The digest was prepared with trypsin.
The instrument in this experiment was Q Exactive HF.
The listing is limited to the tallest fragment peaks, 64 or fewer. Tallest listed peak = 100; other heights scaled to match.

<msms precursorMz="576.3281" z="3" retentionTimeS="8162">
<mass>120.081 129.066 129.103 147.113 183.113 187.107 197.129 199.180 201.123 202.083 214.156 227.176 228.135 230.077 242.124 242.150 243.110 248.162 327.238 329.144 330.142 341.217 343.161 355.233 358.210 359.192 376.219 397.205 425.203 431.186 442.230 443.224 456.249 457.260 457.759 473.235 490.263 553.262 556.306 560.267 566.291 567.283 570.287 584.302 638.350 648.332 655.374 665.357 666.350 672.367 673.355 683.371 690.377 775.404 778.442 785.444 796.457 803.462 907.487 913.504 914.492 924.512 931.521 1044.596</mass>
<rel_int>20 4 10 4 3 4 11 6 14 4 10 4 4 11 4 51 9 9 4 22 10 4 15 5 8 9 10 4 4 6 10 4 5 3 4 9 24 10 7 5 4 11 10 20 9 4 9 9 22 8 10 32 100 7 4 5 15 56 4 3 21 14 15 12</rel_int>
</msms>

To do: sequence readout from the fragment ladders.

With a charge of 3+, the precursor at m/z 576.3281 amounts to 1725.962 Da as a neutral molecule.

y ions read from the C-terminal end; the starting point is water plus a proton (19.018):
y1 147.113: +128.095 = K
y2 248.162: +101.049 = T
y3 376.219: +128.057 = Q
y4 490.263: +114.044 = N
y6 690.377: +200.114 = a gap consistent with L/I + S, or T + V
y7 803.462: +113.085 = L/I
y8 931.521: +128.059 = Q
y9 1044.596: +113.075 = L/I
From the final y ion to the full peptide (MH+): 682.37 = a gap (residues unknown)

The b ladder begins at 1.007 (a proton) and is read from the N-terminus:
b(n) 129.066: +128.059 = a gap consistent with Q, or A + G
b(n) 242.150: +113.084 = L/I
b(n) 355.233: +113.083 = L/I
b(n) 584.302: +229.069 = a gap consistent with D + N
b(n) 683.371: +99.069 = V
b(n) 796.457: +113.086 = L/I
b(n) 924.512: +128.055 = Q

These steps get as far as [128.059]LL[229.069]VLQL[200.114]NQTK, leaving the gaps open. L = Leu or Ile.

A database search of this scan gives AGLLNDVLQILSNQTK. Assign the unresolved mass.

AG accounts for the 128.059 gap (calc. 128.059).
ND accounts for the 229.069 gap (calc. 229.070).
LS accounts for the 200.114 gap (calc. 200.116).
Total: 1725.962 Da calculated, 1725.962 Da from the precursor.

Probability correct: 0.99
Ions assigned:
129.066  b2
129.103  y1-18
147.113  y1
183.113  int. LS-18
199.180  int. LL-28
201.123  int. LS
202.083  int. SN
214.156  a3
227.176  int. LL
228.135  int. LN
230.077  int. ND
242.150  b3
243.110  int. NQ
248.162  y2
327.238  a4
329.144  int. NDV
330.142  int. SNQ
341.217  int. LLN
343.161  int. LND
355.233  b4
358.210  y3-18
359.192  y3-17
376.219  y3
431.186  int. SNQT
442.230  int. LNDV
443.224  int. LSNQ
457.260  y8-18(2+)
457.759  y8-18(2+)+i
473.235  y4-17
490.263  y4
556.306  a6
560.267  y5-17
566.291  b6-18
567.283  b6-17
584.302  b6
655.374  a7
665.357  b7-18
666.350  b7-17
672.367  y6-18
673.355  y6-17
683.371  b7
690.377  y6
778.442  b8-18
785.444  y7-18
796.457  b8
803.462  y7
907.487  b9-17
913.504  y8-18
914.492  y8-17
924.512  b9
931.521  y8
1044.596  y9